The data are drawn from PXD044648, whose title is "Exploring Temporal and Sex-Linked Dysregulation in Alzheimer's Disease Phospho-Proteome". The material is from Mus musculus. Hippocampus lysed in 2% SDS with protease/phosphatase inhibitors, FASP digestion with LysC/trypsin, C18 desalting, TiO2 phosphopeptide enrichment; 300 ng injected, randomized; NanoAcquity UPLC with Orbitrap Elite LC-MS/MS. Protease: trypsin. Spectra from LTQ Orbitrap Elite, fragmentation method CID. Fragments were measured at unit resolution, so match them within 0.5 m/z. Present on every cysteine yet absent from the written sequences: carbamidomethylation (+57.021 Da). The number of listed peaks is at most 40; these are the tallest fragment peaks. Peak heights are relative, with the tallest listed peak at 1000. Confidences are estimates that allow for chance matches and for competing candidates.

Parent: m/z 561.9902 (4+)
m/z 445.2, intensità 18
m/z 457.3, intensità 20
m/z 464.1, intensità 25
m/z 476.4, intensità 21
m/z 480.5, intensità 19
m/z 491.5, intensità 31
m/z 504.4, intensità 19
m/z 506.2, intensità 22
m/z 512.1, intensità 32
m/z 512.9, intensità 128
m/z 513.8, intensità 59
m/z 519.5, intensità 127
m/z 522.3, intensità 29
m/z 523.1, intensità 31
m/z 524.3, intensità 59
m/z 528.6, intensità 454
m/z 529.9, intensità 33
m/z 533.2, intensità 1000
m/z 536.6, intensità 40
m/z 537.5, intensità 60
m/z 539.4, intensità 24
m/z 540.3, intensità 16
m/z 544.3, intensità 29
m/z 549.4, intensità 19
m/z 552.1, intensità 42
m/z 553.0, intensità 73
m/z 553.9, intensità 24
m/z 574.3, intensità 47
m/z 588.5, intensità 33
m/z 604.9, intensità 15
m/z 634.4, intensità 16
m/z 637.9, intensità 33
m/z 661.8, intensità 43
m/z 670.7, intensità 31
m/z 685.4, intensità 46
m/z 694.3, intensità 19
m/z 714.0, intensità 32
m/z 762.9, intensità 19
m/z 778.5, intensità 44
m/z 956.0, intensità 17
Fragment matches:
m/z 574.3: y5
m/z 524.3: y10²⁺
m/z 685.4: y6-H2O
Rank 1: ES[Phospho]EEEEKKEESAGEEQVAK
How sure: about even
Close rivals: ESEEEEKKEES[Phospho]AGEEQVAK (less likely)
Localization is not certain.
Neutral mass: 2243.932 Da